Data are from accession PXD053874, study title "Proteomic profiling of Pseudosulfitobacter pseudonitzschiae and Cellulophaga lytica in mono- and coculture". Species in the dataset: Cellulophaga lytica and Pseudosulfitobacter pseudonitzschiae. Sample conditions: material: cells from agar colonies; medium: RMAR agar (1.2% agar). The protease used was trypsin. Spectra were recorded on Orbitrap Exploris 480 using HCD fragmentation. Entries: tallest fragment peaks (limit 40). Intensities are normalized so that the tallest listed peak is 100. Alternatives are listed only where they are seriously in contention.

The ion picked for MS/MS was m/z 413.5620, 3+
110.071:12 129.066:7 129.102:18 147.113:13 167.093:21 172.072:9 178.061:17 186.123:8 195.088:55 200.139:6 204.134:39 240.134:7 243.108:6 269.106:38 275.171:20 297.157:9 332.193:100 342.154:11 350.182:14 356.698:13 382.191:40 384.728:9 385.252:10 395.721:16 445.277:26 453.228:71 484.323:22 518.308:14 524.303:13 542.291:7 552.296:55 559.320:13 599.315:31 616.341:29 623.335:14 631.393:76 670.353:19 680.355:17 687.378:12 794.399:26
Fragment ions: 147.113 = y1, 204.134 = y2, 275.171 = y3, 332.193 = y4, 445.277 = y5, 559.320 = y6, 616.341 = y7, 687.378 = y8, 269.106 = b2, 382.191 = b3, 453.228 = b4, 552.296 = b5, 623.335 = b6, 680.355 = b7, 794.399 = b8, 129.102 = y1-H2O, 186.123 = y2-H2O, 542.291 = y6-NH3, 599.315 = y7-NH3, 670.353 = y8-NH3, 524.303 = a5, 129.066 = AG internal, 172.072 = GN internal, 243.108 = AGN internal, 110.071 = imm(H)
Putative peptide: MHIAVAGNIGAGK
Estimated probability: 99%
PTMs: none | Precursor mass error: +3.3 ppm | Explained intensity: 68% | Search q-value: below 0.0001 | Protein's organism: Cellulophaga lytica | Residues the ladder does not order: M1-H2